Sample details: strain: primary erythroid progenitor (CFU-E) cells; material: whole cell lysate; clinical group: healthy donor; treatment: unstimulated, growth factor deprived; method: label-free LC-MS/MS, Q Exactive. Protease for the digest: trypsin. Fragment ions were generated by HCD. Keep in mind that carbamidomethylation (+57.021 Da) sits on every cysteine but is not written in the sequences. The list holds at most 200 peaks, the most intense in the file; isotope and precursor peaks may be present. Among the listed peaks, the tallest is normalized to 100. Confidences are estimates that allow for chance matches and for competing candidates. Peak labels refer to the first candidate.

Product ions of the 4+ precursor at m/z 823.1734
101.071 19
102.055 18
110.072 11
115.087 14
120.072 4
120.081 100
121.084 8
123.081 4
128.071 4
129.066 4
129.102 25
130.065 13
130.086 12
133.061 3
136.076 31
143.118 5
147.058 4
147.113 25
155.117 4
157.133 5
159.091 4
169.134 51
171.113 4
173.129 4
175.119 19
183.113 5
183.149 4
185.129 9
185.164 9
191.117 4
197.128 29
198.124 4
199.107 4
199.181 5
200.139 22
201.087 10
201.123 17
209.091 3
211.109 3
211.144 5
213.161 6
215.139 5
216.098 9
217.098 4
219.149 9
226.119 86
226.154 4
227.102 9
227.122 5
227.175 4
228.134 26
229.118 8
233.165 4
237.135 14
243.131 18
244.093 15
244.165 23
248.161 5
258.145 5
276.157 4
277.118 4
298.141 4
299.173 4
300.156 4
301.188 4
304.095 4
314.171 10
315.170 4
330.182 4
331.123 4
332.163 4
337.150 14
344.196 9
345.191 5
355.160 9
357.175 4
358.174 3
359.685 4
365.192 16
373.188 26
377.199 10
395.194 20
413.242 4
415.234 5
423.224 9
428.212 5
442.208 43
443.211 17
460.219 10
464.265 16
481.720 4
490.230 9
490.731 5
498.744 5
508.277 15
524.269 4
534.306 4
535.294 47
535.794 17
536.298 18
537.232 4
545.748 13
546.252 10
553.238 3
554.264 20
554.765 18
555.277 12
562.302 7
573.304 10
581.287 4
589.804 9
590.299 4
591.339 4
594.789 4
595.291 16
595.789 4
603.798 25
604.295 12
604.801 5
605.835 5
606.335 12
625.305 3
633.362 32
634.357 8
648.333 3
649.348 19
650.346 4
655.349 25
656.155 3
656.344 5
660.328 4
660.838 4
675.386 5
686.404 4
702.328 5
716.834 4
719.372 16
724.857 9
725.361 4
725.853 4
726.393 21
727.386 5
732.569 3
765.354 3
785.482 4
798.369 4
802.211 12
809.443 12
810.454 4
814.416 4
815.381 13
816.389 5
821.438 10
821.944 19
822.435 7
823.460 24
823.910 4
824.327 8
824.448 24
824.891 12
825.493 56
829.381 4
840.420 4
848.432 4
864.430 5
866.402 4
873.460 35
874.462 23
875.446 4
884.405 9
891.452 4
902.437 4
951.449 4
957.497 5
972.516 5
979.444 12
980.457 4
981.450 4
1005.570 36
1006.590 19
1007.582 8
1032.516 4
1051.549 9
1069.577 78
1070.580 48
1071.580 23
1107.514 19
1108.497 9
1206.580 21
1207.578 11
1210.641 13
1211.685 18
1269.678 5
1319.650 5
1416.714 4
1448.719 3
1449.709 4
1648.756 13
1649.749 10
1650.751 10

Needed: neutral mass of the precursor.
The m/z less the proton mass (1.00728), all multiplied by 4, is 3288.664 Da.

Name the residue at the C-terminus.
Lysine (K)

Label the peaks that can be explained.
ion	m/z
y1 +K	147.11
y2 +T	248.16
y3 +M(ox)	395.19
y4 +I	508.28
y5 +F	655.35
y6 +A	726.39
y7 +F	873.46
y8 +V	972.52
y9 +P	1069.58
y11 +SL	1269.68
y14^2 +PQF	821.44
b2 +VH	237.14
b3 +Q	365.19
b4 +V	464.27
b5 +A	535.29
b6 +N	649.35
b8 +SQ	864.43
b9 +D	979.44
b9^2	490.23
b10 +Q	1107.51
b10^2	554.26
b11 +V	1206.58
b11^2	603.80
b12 +L	1319.65
b12^2	660.33
b13 +E	1448.72
b13^2	724.86
b15 +AE	1648.76
b15^2	824.89
y1-H2O	129.10
y1-NH3	130.09
y9-CH4SO	1005.57
y9-H2O	1051.55
b7-H2O^2	359.69
b9-NH3^2	481.72
b10-NH3^2	545.75
b11-H2O^2	594.79
b11-NH3^2	595.29
internal-AEP	298.14
internal-QVA	299.17
internal-LEA	314.17
internal-SQD	331.12
internal-EPQ-H2O	337.15
internal-PVF	344.20
internal-EPQ	355.16
internal-PQF	373.19
internal-PVFA	415.23
internal-LEAE	443.21
internal-PQFS	460.22
internal-PVFAF	562.30
internal-PQFSL	573.30
internal-PVFAFI	675.39
imm Q	101.07
imm E	102.06
imm H	110.07
imm F	120.08
imm F M+1	121.08
b9^2 M+1	490.73
b5 M+1	536.30
b10-NH3^2 M+1	546.25
b10^2 M+1	554.77
b11-NH3^2 M+1	595.79
b11^2 M+1	604.30
b11^2 M+2	604.80
b6 M+1	650.35
b13^2 M+1	725.36
y14^2 M+1	821.94
y7 M+1	874.46
y9 M+1	1070.58
y9 M+2	1071.58
b11 M+1	1207.58
b15 M+1	1649.75
b15 M+2	1650.75

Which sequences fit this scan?
- VHQVANSQDQVLEAEPQFSLPVFAFIM(ox)TK (near certain)

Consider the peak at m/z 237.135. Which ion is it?
The peak at m/z 237.135 is assigned to b2, which represents the first 2 residues (VH), charge 1+.